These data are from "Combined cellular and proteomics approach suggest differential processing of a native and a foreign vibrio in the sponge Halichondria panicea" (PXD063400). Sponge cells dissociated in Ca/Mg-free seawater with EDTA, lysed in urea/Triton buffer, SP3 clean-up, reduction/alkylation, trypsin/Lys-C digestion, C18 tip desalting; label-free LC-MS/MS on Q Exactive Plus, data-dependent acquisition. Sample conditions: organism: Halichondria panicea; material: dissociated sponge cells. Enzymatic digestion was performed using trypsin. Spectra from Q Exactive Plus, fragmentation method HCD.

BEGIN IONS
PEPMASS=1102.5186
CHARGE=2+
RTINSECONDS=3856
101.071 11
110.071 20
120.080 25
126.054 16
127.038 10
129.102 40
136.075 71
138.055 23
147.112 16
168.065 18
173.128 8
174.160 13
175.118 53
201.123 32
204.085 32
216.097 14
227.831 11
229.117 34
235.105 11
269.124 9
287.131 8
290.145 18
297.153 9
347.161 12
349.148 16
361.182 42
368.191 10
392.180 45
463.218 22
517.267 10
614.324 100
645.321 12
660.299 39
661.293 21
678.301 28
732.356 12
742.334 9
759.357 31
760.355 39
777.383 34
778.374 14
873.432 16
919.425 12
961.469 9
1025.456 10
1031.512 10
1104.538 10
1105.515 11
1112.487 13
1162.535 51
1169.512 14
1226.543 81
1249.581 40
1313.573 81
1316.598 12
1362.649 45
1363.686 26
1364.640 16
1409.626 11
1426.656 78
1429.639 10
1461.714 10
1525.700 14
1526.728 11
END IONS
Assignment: DLYANTALSGGTTM(ox)YPGIADR isolated at M+1
Estimated probability: 75%
Precursor neutral mass: 2203.023 Da (M+1 peak)
Annotation: imm(Y) at 136.075 | y1 at 175.118 | a2 at 201.123 | GGT internal at 216.097 | b2 at 229.117 | ANT-H2O internal at 269.124 | ANT internal at 287.131 | y2 at 290.145 | YAN internal at 349.148 | y3 at 361.182 | b3 at 392.180 | b4 at 463.218 | b6-H2O at 660.299 | b6 at 678.301